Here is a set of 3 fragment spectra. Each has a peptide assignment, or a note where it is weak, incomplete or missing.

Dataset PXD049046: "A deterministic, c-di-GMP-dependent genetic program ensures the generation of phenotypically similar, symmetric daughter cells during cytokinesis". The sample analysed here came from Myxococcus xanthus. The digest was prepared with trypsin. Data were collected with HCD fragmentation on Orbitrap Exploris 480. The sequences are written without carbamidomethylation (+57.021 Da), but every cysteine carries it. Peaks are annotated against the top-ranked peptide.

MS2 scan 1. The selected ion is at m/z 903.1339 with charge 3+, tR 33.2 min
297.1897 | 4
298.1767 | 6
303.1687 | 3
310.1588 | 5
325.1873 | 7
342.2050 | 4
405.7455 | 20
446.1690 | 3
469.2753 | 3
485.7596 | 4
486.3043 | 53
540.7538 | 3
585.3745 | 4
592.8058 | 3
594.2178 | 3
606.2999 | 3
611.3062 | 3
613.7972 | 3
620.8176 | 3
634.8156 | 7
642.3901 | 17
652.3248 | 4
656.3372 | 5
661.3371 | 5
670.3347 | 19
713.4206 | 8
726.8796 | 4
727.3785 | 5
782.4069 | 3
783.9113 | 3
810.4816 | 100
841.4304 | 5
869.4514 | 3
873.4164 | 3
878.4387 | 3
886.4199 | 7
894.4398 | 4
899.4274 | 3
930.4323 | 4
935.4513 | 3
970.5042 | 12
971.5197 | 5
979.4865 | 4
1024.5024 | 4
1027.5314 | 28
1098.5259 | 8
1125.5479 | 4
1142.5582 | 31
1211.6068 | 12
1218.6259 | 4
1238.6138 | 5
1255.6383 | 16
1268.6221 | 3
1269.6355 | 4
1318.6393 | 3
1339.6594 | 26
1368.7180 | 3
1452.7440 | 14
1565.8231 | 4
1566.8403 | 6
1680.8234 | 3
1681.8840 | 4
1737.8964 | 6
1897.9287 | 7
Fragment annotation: b3-18 298.1767, internal PAGV 325.1873, y8^2 405.7455, internal LDGC 446.1690, y4-17 469.2753, y9^2 485.7596, y4 486.3043, b11-18^2 540.7538, y5 585.3745, b12^2 606.2999, b13^2 634.8156, y6 642.3901, b14-18^2 661.3371, b14^2 670.3347, y7 713.4206, b15^2 726.8796, b15^2+i 727.3785, y8 810.4816, b18^2 869.4514, b8 873.4164, b9 930.4323, y9 970.5042, b21-18^2 1024.5024, y10 1027.5314, b11 1098.5259, y11-17 1125.5479, y11 1142.5582, b12 1211.6068, y12-17 1238.6138, y12 1255.6383, b13 1268.6221, b13+i 1269.6355, b14 1339.6594, y13 1368.7180, b15 1452.7440, b16 1565.8231, b18 1737.8964, b19 1897.9287
First choice: LTTFGESHGPALGAILDGCPAGVPLTR
Estimated probability: 99%
Other contenders: none found
Precursor mass error: -0.0 ppm
Organism: Myxococcus xanthus

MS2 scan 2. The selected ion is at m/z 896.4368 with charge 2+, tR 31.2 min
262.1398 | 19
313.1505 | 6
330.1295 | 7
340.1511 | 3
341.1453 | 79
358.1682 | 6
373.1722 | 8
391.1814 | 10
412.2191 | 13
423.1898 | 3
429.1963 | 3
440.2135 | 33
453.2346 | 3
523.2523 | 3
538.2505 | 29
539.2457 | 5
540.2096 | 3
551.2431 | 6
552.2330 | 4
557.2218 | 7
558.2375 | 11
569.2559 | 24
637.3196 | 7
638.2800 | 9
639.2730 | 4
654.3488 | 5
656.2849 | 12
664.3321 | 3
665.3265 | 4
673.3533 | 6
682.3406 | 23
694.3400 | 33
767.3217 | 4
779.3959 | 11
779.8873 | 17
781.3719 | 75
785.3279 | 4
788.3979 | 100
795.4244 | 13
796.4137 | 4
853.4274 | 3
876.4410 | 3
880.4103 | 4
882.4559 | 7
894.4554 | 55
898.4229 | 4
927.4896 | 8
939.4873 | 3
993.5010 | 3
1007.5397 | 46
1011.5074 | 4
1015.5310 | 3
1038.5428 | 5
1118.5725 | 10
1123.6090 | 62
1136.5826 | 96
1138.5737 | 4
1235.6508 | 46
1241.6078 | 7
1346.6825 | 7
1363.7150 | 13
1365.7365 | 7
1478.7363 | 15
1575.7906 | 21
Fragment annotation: y2 262.1398, internal PDQ 341.1453, y3-18 373.1722, y3 391.1814, internal PDQV 440.2135, y4 538.2505, b5 557.2218, internal PDQVE 569.2559, y5 637.3196, b6-18 638.2800, b6 656.2849, y12-18^2 673.3533, internal PDQVEI 682.3406, y6 694.3400, b7-18 767.3217, y14-18^2 779.3959, y14-17^2 779.8873, y7 781.3719, b7 785.3279, y14^2 788.3979, y8-18 876.4410, b8-18 880.4103, y8 894.4554, b8 898.4229, y9 1007.5397, b9 1011.5074, y10-18 1118.5725, y10 1136.5826, y11 1235.6508, y12-17 1346.6825, y12 1363.7150, y13 1478.7363, y14 1575.7906
First choice: SEPDQVEILSGVFEDK
Estimated probability: 50%
Other contenders: SEPDQVELLSGVFEDK - 50%
Leucine and isoleucine cannot be told apart here.

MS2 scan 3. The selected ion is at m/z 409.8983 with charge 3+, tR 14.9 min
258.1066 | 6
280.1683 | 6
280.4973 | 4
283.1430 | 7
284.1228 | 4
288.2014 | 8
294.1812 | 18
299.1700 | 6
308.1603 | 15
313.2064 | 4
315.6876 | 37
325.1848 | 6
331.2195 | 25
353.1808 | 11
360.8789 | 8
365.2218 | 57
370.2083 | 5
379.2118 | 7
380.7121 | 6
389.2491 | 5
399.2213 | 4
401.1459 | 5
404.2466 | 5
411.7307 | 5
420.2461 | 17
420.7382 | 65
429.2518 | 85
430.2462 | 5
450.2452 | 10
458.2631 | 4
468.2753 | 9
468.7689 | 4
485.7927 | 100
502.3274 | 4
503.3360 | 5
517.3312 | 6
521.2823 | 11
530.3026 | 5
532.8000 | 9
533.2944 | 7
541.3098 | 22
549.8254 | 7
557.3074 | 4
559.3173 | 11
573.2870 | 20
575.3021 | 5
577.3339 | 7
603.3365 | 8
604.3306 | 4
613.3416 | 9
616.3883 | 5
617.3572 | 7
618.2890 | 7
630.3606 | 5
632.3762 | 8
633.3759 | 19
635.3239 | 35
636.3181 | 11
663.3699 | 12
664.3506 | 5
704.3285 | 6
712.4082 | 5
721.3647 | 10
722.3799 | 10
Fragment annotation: b2 258.1066, y4^2 280.1683, y2-18 313.2064, y5^2 315.6876, y2 331.2195, b3-18 353.1808, y6^2 365.2218, internal VALD 399.2213, y7-18^2 420.2461, y7-17^2 420.7382, y7^2 429.2518, y8^2 485.7927, y9^2 549.8254, y5-17 613.3416, y5 630.3606, y6-17 712.4082
First choice: EQIQVALDRR
Estimated probability: 99%
Other contenders: none found
Precursor mass error: -0.1 ppm
Organism: Myxococcus xanthus
Further peaks fit a co-eluting peptide: ALNAAGFR [z=2] - b3 299.1700, b4 370.2083, y4 450.2452, y5 521.2823, y6 635.3239